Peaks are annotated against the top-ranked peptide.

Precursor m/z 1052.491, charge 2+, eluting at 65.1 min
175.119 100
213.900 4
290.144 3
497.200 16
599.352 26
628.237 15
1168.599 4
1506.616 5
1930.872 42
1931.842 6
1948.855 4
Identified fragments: 175.12: y1 | 290.14: y2 | 497.20: b5 | 599.35: y5 | 628.24: b6
Plausible peptides:
* (pyro)-QGVDNMYESDQVRPVLDR, 90%
Intensity explained: 71%
Backbone bonds with an ion: 5 of 17
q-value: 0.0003
Precursor neutral mass: 2102.967 Da
Order taken from the database: Q1-N5, Y7-R13, P14-L16

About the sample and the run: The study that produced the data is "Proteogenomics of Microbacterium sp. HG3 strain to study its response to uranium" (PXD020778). The sample under study is from Microbacterium sp. Conditions of this sample: strain: HG3. Peptides were produced with trypsin as the protease. The spectra were recorded on Q Exactive HF.